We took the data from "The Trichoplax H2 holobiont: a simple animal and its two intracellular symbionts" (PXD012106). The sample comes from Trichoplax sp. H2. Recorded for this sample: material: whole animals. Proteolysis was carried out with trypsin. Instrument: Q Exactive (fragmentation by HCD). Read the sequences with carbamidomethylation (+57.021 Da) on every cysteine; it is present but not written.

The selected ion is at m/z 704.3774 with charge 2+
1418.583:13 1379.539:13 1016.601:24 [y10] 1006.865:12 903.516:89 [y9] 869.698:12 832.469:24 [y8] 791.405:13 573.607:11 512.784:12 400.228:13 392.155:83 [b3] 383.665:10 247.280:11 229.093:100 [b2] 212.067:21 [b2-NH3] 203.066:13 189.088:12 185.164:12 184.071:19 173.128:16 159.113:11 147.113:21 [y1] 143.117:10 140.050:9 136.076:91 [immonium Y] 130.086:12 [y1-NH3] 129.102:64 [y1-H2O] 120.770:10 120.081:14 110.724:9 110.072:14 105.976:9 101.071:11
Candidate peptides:
  NNYIAATTLGEIK (prob. 90%)
Mods: none | Molecular formula: C62H102N16O21 | Theoretical neutral mass: 1406.7405 Da | Precursor mass error: -0.2 ppm | Explained intensity: 65% | Cleavages seen: 5 of 12 | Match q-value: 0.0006 | Neutral mass: 1406.740 Da | Order taken from the database: A6-I12